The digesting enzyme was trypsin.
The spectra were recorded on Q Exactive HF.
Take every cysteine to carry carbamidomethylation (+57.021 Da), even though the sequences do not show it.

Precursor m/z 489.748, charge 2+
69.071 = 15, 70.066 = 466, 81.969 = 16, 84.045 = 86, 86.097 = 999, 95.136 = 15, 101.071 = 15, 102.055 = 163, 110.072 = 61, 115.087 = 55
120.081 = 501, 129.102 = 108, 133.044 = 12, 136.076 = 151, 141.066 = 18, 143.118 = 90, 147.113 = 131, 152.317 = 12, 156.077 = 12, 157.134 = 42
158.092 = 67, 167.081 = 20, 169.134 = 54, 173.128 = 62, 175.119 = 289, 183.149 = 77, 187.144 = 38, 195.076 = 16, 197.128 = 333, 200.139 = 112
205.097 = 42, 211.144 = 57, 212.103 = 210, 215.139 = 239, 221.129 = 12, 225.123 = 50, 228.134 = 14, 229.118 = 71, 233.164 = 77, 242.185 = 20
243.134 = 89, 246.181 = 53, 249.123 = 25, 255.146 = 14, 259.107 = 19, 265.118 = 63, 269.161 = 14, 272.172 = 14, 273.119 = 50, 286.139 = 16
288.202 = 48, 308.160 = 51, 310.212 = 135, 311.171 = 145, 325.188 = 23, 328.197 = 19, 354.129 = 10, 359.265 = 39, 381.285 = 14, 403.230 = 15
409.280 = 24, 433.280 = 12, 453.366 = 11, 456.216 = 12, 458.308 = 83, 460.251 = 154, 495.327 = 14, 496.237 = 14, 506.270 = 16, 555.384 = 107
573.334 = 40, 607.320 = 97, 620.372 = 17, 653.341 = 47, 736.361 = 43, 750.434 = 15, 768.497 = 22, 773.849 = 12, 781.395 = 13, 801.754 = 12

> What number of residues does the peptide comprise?
Length: 8 residues.

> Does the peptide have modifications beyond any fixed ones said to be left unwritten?
No, there is none to report.

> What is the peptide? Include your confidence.
ELEFGLDR (confidence 0.98)

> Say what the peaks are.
{"84.05": "imm. E-H2O", "86.10": "imm. L/I", "102.06": "a1", "120.08": "imm. F", "158.09": "y1-NH3", "175.12": "y1", "205.10": "internal FG", "215.14": "a2", "225.12": "b2-H2O", "229.12": "internal LD", "243.13": "b2", "273.12": "y2-NH3", "286.14": "internal GLD", "403.23": "y3", "460.25": "y4", "607.32": "y5", "736.36": "y6"}

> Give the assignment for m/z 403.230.
The ion at m/z 403.230 is y3, corresponding to the last 3 residues (LDR), charge 1+.

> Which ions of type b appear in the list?
b2.

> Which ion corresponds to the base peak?
The ion observed at m/z 86.097 is imm. L/I. It represents the immonium ion of leucine or isoleucine.

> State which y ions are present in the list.
y1, y3, y4, y5 and y6.